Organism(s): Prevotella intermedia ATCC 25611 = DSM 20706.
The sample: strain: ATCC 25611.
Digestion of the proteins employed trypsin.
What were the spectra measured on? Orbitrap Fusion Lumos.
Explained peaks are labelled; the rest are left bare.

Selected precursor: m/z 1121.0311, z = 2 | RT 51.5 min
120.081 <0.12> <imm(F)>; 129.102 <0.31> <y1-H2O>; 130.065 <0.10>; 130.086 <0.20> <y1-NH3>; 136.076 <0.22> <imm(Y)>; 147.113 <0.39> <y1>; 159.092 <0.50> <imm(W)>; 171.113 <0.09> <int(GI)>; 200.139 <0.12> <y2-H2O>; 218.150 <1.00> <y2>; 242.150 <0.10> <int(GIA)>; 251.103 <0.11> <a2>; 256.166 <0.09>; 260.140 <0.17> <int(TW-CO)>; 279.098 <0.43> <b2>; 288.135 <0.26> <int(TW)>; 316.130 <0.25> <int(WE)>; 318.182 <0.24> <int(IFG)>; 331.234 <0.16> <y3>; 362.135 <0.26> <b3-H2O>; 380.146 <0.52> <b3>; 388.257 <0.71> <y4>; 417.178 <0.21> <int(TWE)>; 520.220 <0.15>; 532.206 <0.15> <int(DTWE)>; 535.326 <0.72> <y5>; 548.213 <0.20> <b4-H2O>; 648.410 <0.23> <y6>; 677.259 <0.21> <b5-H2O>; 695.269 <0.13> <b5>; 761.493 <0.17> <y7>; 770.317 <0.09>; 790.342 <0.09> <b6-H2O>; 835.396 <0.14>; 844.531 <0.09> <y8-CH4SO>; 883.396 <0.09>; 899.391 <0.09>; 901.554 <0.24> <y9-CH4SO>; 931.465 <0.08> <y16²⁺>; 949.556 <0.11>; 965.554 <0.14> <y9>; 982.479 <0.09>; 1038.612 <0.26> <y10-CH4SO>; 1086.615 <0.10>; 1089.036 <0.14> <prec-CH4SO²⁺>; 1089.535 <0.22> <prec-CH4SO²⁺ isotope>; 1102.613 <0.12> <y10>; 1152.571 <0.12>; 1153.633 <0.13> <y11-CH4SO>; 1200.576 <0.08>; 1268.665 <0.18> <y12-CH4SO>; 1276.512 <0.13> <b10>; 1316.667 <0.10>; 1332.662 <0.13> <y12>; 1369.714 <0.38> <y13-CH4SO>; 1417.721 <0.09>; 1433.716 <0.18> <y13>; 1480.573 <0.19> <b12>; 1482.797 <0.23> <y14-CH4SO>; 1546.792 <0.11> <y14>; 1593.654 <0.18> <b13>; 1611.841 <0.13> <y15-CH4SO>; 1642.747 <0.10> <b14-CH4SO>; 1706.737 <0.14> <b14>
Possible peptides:
#1 YDTWELTDDHGM(+15.99)LIFGIAK, 99%
Modified residues: oxidation on M12
Formula: C102H149N23O32S
Calculated monoisotopic mass: 2240.0460 Da
Bond coverage: 14 of 18
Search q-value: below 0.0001